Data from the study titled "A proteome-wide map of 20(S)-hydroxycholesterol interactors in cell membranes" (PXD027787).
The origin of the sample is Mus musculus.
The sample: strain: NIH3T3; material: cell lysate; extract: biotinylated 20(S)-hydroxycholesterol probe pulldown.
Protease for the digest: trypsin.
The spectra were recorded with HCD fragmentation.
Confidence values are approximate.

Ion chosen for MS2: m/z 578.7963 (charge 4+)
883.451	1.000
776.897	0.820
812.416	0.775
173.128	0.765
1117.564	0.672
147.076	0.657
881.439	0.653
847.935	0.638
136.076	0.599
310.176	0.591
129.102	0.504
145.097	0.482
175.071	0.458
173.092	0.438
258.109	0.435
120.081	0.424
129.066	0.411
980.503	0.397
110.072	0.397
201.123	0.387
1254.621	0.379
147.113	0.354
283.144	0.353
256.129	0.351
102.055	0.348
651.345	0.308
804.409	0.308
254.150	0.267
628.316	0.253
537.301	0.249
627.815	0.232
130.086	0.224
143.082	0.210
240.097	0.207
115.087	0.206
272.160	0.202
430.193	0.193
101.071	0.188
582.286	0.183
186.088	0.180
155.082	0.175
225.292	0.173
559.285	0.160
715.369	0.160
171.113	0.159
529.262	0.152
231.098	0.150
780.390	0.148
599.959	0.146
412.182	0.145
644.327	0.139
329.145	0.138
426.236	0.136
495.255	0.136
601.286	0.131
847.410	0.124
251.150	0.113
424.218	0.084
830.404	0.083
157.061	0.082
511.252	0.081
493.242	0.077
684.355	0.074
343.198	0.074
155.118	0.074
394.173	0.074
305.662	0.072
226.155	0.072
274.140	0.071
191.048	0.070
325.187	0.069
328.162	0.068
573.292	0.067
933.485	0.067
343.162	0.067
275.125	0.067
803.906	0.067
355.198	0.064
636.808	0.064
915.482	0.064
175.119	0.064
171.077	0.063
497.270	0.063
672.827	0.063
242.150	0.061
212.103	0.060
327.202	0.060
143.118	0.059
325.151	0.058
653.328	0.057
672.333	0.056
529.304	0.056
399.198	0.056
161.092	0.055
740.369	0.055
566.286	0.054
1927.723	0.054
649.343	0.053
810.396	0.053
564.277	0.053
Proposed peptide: SSTATVAAAGQIHHVTENGGLYK
Chance of being right: 99%
Modifications: none
Chemical formula: C99H158N30O34
Monoisotopic mass: 2311.1557 Da
Backbone bonds with an ion: 15 of 22
Protein: Serine palmitoyltransferase 2 (Sptlc2, P97363)
Position in protein: 32-54
Species: Mus musculus
Measured neutral mass: 2311.156 Da
Residues the ladder does not order: T3-V6, G10-Q11, G19-L21
Fragment annotation: y17++ at 883.451; y14++ at 776.897; y15++ at 812.416; int. TV-CO at 173.128; y10 at 1117.564; a2 at 147.076; y8 at 881.439; y16++ at 847.935; imm Y at 136.076; y2 at 310.176; y1-H2O at 129.102; int. TA-CO at 145.097; b2 at 175.071; int. TA at 173.092; b3-H2O at 258.109; int. AG at 129.066; y9 at 980.503; imm H at 110.072; int. TV at 201.123; y11 at 1254.621; y1 at 147.113; int. TAT-H2O at 256.129; imm E at 102.055; y6 at 651.345; int. ATV-H2O at 254.150; y11++ M+1 at 628.316; y5 at 537.301; y11++ at 627.815; y1-NH3 at 130.086; int. AA at 143.082; int. AA-CO at 115.087; int. ATV at 272.160; b5-H2O at 430.193; imm Q at 101.071; int. GQ at 186.088; int. TA-H2O at 155.082; y10++ at 559.285; int. VA at 171.113; b6-H2O at 529.262; int. TE at 231.098; y7 at 780.390; b4-H2O at 329.145; int. IH at 251.150; b2-H2O at 157.061; y12++ at 684.355; int. ATVA at 343.198; int. TAT at 274.140; int. AAGQ at 328.162; int. HH at 275.125; y15-NH3++ at 803.906; int. QI at 242.150; int. VA-CO at 143.118